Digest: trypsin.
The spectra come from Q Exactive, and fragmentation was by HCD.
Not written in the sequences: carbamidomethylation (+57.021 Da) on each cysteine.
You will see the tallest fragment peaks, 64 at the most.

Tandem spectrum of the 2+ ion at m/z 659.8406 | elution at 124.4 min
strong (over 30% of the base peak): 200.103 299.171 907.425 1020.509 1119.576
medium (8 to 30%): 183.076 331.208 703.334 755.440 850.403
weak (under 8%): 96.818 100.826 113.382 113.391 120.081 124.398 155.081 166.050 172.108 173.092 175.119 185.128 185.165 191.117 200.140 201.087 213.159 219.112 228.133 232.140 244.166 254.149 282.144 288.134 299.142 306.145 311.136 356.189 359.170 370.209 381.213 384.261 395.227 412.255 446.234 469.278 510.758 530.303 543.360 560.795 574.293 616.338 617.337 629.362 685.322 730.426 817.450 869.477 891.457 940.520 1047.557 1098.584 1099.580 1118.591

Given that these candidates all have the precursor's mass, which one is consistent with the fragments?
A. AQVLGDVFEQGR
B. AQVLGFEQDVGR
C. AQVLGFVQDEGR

Answer: B, AQVLGFEQDVGR. The counts of b and y ions that match are 11 for A, 16 for B and 13 for C.

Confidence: 99%
Assigned peaks: [(120.081, "immonium F"), (172.108, "a2"), (175.119, "y1"), (183.076, "b2-NH3"), (185.165, "int(VL-CO)"), (200.103, "b2"), (200.140, "int(QV-CO)"), (213.159, "int(VL)"), (228.133, "int(QV)"), (232.140, "y2"), (282.144, "b3-NH3"), (299.171, "b3"), (331.208, "y3"), (384.261, "a4"), (395.227, "b4-NH3"), (412.255, "b4"), (446.234, "y4"), (469.278, "b5"), (510.758, "y9++"), (574.293, "y5"), (616.338, "b6"), (685.322, "y6-H2O"), (703.334, "y6"), (850.403, "y7"), (907.425, "y8"), (1020.509, "y9"), (1119.576, "y10")]
Probably mixed in: AFSAANPDAALIR (2+), giving b2 219.112, b3 306.145, y5 543.360, y7 755.440, y8 869.477, y9 940.520, y11 1098.584